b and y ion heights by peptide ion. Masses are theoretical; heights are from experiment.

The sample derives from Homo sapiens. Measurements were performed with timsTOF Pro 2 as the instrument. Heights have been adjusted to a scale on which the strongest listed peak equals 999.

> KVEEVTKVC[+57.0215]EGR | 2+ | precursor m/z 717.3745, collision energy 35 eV
m/z 232.140, Int. 849 <y2>
m/z 357.213, Int. 450 <b3>
m/z 486.256, Int. 416 <b4>
m/z 521.214, Int. 166 <y4>
m/z 585.324, Int. 599 <b5>
m/z 620.282, Int. 366 <y5>
m/z 686.372, Int. 999 <b6>
m/z 748.377, Int. 383 <y6>
m/z 849.425, Int. 250 <y7>
m/z 948.493, Int. 183 <y8>
m/z 1077.536, Int. 716 <y9>
m/z 1206.578, Int. 350 <y10>
m/z 1259.630, Int. 483 <b11>
m/z 1305.647, Int. 466 <y11>

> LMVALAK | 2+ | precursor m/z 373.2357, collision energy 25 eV
m/z 218.150, Int. 333 <y2>
m/z 245.132, Int. 344 <b2>
m/z 331.234, Int. 655 <y3>
m/z 402.271, Int. 999 <y4>
m/z 415.237, Int. 400 <b4>
m/z 501.340, Int. 339 <y5>
m/z 632.380, Int. 389 <y6>

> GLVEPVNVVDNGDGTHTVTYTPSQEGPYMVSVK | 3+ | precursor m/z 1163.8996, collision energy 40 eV
m/z 399.224, Int. 729 <b4>
m/z 496.277, Int. 472 <b5>
m/z 595.345, Int. 378 <b6>
m/z 711.850, Int. 999 <y13++>
m/z 952.971, Int. 702 <b19++>
m/z 1034.503, Int. 324 <b20++>
m/z 1085.027, Int. 621 <b21++>
m/z 1292.087, Int. 324 <y24++>
m/z 1321.646, Int. 472 <y12>
m/z 1341.621, Int. 135 <y25++>
m/z 1448.177, Int. 283 <y27++>
m/z 1546.238, Int. 675 <y29++>
m/z 1622.759, Int. 635 <b31++>

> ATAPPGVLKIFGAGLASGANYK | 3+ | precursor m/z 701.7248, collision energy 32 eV
m/z 495.256, Int. 567 <y4>
m/z 552.278, Int. 554 <y5>
m/z 639.310, Int. 716 <y6>
m/z 698.883, Int. 702 <y14++>
m/z 710.347, Int. 742 <y7>
m/z 881.996, Int. 283 <y18++>
m/z 930.523, Int. 999 <y19++>
m/z 966.041, Int. 594 <y20++>

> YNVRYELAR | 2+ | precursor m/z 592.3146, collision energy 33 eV
m/z 278.114, Int. 432 <b2>
m/z 359.240, Int. 567 <y3>
m/z 488.283, Int. 459 <y4>
m/z 533.283, Int. 135 <b4>
m/z 651.346, Int. 661 <y5>
m/z 696.346, Int. 270 <b5>
m/z 807.447, Int. 891 <y6>
m/z 825.389, Int. 999 <b6>
m/z 938.473, Int. 500 <b7>
m/z 1009.510, Int. 135 <b8>
m/z 1020.559, Int. 635 <y8>

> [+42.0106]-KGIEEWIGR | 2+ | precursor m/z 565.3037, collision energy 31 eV
m/z 341.218, Int. 759 <b3>
m/z 531.304, Int. 980 <y4>
m/z 789.389, Int. 999 <y6>
m/z 898.467, Int. 462 <b7>
m/z 902.473, Int. 462 <y7>

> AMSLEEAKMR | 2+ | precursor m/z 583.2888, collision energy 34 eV
m/z 290.117, Int. 428 <b3>
m/z 306.159, Int. 733 <y2>
m/z 403.201, Int. 438 <b4>
m/z 434.254, Int. 438 <y3>
m/z 505.292, Int. 866 <y4>
m/z 634.334, Int. 733 <y5>
m/z 763.377, Int. 999 <y6>
m/z 876.461, Int. 371 <y7>
m/z 963.493, Int. 552 <y8>

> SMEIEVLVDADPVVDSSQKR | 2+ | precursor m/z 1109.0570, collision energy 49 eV
m/z 348.122, Int. 691 <b3>
m/z 461.206, Int. 999 <b4>
m/z 590.249, Int. 514 <b5>
m/z 605.337, Int. 632 <y5>
m/z 689.317, Int. 353 <b6>
m/z 720.363, Int. 867 <y6>
m/z 802.401, Int. 323 <b7>
m/z 901.470, Int. 573 <b8>
m/z 1015.553, Int. 323 <y9>
m/z 1130.580, Int. 147 <y10>
m/z 1201.617, Int. 294 <y11>
m/z 1202.561, Int. 147 <b11>
m/z 1316.644, Int. 353 <y12>
m/z 1415.713, Int. 353 <y13>
m/z 1528.797, Int. 397 <y14>

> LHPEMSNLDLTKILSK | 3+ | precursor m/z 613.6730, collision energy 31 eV
m/z 251.150, Int. 350 <b2>
m/z 345.231, Int. 166 <y6++>
m/z 347.229, Int. 416 <y3>
m/z 460.313, Int. 416 <y4>
m/z 477.246, Int. 383 <b4>
m/z 515.829, Int. 999 <y9++>
m/z 588.408, Int. 882 <y5>
m/z 616.366, Int. 583 <y11++>
m/z 626.306, Int. 666 <b11++>
m/z 689.456, Int. 433 <y6>
m/z 794.934, Int. 416 <y14++>
m/z 802.540, Int. 333 <y7>
m/z 917.567, Int. 483 <y8>
m/z 1030.651, Int. 466 <y9>
m/z 1037.472, Int. 416 <b9>
m/z 1144.694, Int. 699 <y10>
m/z 1231.726, Int. 799 <y11>
m/z 1362.766, Int. 416 <y12>

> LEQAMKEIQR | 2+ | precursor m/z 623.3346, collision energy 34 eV
m/z 243.134, Int. 374 <b2>
m/z 371.193, Int. 582 <b3>
m/z 416.262, Int. 704 <y3>
m/z 442.230, Int. 348 <b4>
m/z 545.304, Int. 582 <y4>
m/z 573.270, Int. 669 <b5>
m/z 673.399, Int. 478 <y5>
m/z 804.440, Int. 678 <y6>
m/z 830.408, Int. 174 <b7>
m/z 875.477, Int. 999 <y7>
m/z 943.492, Int. 87 <b8>
m/z 1003.535, Int. 200 <y8>
m/z 1071.550, Int. 226 <b9>
m/z 1132.578, Int. 330 <y9>

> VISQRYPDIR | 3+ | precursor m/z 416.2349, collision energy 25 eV
m/z 288.203, Int. 683 <y2>
m/z 474.257, Int. 999 <y7++>
m/z 500.283, Int. 776 <y4>
m/z 517.773, Int. 460 <y8++>
m/z 574.315, Int. 526 <y9++>
m/z 663.346, Int. 355 <y5>

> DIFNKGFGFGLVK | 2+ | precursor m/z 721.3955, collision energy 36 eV
m/z 229.118, Int. 121 <b2>
m/z 246.181, Int. 49 <y2>
m/z 376.187, Int. 480 <b3>
m/z 416.287, Int. 320 <y4>
m/z 490.230, Int. 175 <b4>
m/z 563.355, Int. 296 <y5>
m/z 618.325, Int. 126 <b5>
m/z 620.377, Int. 213 <y6>
m/z 675.346, Int. 179 <b6>
m/z 767.445, Int. 53 <y7>
m/z 822.414, Int. 344 <b7>
m/z 824.466, Int. 999 <y8>
m/z 879.436, Int. 58 <b8>
m/z 952.561, Int. 102 <y9>
m/z 1026.504, Int. 194 <b9>
m/z 1066.604, Int. 271 <y10>
m/z 1083.526, Int. 247 <b10>
m/z 1196.610, Int. 150 <b11>
m/z 1213.673, Int. 296 <y11>
m/z 1295.678, Int. 218 <b12>

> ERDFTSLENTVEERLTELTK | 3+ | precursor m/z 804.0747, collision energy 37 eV
m/z 248.160, Int. 916 <y2>
m/z 361.245, Int. 999 <y3>
m/z 401.178, Int. 139 <b3>
m/z 430.764, Int. 555 <y7++>
m/z 495.285, Int. 569 <y8++>
m/z 559.806, Int. 791 <y9++>
m/z 591.335, Int. 319 <y5>
m/z 597.275, Int. 777 <b10++>
m/z 659.864, Int. 319 <y11++>
m/z 704.419, Int. 916 <y6>
m/z 716.886, Int. 569 <y12++>
m/z 736.326, Int. 180 <b6>
m/z 781.407, Int. 916 <y13++>
m/z 849.410, Int. 139 <b7>
m/z 853.903, Int. 708 <b14++>
m/z 931.989, Int. 180 <y16++>
m/z 978.453, Int. 305 <b8>
m/z 989.563, Int. 402 <y8>
m/z 1025.490, Int. 624 <b17++>
m/z 1082.032, Int. 721 <b18++>
m/z 1092.496, Int. 500 <b9>
m/z 1132.556, Int. 652 <b19++>